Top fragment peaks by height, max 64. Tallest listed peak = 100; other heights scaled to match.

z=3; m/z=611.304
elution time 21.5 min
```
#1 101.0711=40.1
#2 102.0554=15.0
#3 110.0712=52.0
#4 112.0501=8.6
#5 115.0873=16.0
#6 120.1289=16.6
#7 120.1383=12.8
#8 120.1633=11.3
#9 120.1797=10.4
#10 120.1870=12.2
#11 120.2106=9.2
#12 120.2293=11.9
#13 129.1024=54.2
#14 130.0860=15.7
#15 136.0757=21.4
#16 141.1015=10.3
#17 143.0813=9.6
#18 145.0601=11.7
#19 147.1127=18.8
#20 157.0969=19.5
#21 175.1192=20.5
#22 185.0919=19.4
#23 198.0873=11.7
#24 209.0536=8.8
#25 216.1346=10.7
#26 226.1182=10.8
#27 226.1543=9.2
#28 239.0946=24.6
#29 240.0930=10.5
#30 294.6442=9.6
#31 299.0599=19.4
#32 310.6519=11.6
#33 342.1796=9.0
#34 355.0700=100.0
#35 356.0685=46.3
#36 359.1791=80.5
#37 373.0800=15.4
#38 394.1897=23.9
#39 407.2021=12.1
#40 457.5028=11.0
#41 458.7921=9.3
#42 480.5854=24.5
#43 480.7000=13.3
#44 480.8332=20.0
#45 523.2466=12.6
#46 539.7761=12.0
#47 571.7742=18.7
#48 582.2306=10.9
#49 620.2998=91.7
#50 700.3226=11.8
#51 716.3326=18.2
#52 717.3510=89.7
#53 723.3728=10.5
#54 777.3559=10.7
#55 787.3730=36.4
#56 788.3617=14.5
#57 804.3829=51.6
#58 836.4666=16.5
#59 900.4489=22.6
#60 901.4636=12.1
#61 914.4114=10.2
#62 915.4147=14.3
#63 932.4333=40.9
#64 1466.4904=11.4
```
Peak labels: immonium Q at 101.0711; b3 2+ at 157.0969; y1 at 175.1192; int. PS at 185.0919; b2 at 226.1543; b5 2+ at 294.6442; y6 2+ at 310.6519; y7 2+ at 359.1791; b7 2+ at 394.1897; y5 at 523.2466; y6 at 620.2998; y7-NH3 at 700.3226; b6 at 716.3326; y7 at 717.3510; b7-CH4SO at 723.3728; b15-NH3 2+ at 777.3559; b7 at 787.3730; y8 at 804.3829; b8-CH4SO at 836.4666; b8 at 900.4489; y9-NH3 at 915.4147; y9 at 932.4333
Best match: KPSQM[+15.9949]QAIQSPPSSSSR, 99%
Chemical formula: C74H126N24O28S
Calculated mass: 1830.8894 Da
Intensity explained: 46%
Cleavages seen: 11 of 16
Neutral mass: 1830.890 Da
Order not fixed by the main ion series: K1-P2, Q4-M5

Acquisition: In terms of species, the sample is from Drosophila melanogaster. The protein sample was treated with trypsin for digestion. The mass spectrometer used was Q Exactive, with HCD as the fragmentation method.